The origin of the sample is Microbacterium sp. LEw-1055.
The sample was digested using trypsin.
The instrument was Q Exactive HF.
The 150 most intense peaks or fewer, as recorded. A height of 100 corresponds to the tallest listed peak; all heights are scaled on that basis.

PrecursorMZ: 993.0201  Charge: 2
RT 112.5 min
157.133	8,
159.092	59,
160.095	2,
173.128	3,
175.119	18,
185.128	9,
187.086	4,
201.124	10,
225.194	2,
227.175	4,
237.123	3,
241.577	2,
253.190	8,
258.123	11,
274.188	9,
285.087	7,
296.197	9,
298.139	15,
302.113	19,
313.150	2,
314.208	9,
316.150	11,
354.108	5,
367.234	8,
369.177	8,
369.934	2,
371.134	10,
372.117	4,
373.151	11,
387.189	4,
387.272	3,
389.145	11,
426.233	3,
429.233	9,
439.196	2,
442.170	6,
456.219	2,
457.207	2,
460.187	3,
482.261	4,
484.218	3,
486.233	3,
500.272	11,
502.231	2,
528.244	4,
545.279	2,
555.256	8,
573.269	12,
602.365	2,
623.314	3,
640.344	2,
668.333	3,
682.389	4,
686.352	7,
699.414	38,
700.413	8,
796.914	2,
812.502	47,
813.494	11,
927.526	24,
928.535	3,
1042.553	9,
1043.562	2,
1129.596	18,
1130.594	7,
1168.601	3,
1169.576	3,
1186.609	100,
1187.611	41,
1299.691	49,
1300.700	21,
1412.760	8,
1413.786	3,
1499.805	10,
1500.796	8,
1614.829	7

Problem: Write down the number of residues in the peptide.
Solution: It has 18 residues.

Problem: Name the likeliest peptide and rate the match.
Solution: IAWDSLIGSDDLPNTIVR
Estimated confidence: very high, 99%

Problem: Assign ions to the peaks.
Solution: a2 157.133, Imm-W 159.092, Imm-W isotope 160.095, int SL-CO 173.128, y1 175.119, b2 185.128, int SL 201.124, int LI 227.175, int AW 258.123, y2 274.188, int SLI-H2O 296.197, int DSL-H2O 298.139, int WD 302.113, int PNT 313.150, int SLI 314.208, int DSL 316.150, int WDS-H2O 371.134, int AWD 373.151, y3 387.272, int WDS 389.145, int LPNT 426.233, int DSLI 429.233, b4 486.233, int WDSL 502.231, b5-H2O 555.256, b5 573.269, y5 602.365, b6-H2O 668.333, y6-NH3 682.389, b6 686.352, y6 699.414, y6 isotope 700.413, y7 812.502, y8 927.526, y8 isotope 928.535, y9 1042.553, y9 isotope 1043.562, y10 1129.596, y10 isotope 1130.594, y11-H2O 1168.601, y11-NH3 1169.576, y11 1186.609, y11 isotope 1187.611, y12 1299.691, y12 isotope 1300.700, y13 1412.760, y14 1499.805, y14 isotope 1500.796, y15 1614.829